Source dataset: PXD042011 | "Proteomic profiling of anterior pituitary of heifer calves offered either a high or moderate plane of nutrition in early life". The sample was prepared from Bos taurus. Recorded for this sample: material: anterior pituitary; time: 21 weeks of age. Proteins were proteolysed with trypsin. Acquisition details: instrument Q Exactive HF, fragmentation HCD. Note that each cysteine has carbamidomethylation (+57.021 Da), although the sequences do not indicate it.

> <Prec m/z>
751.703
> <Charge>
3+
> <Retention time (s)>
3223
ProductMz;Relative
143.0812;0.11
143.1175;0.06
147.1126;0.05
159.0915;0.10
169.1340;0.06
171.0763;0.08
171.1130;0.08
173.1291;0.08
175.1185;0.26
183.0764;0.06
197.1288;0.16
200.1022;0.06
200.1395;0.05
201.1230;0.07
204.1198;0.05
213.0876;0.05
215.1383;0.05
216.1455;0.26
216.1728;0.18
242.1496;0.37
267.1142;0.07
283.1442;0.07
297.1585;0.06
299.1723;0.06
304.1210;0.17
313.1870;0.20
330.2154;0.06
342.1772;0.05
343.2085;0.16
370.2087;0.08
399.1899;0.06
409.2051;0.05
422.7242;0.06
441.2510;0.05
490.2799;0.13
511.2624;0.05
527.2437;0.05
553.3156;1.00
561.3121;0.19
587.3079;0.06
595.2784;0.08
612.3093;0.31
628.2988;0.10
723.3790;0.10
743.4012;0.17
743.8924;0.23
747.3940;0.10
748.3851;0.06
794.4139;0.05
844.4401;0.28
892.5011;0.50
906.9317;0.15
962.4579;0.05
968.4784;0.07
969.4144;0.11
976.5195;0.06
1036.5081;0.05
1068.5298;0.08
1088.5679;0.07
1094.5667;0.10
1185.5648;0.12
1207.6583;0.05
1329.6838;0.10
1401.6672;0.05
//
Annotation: y1 (175.1185), y3 (343.2085), y4 (490.2799), y5 (561.3121), y6 (747.3940), y7 (844.4401), y7++ (422.7242), y10 (1185.5648), y16++ (906.9317), b2 (143.0812), b3 (242.1496), b4 (313.1870), b5 (441.2510), b11 (1068.5298), y17-NH3++ (962.4579), VAQ internal (299.1723), AVAQ internal (370.2087), PDAKD internal (527.2437), immonium W (159.0915)
Interpretation: AAVAQPDAKDTPDEPWAFPAR
Estimated confidence: firm, 99%
Mods: none; Formula: C101H149N27O32; Calculated monoisotopic mass: 2252.0862 Da; Intensity explained: 32%; Bonds covered: 11 of 20; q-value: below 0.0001; Protein: Staphylococcal nuclease domain-containing protein 1 (SND1, Q863B3)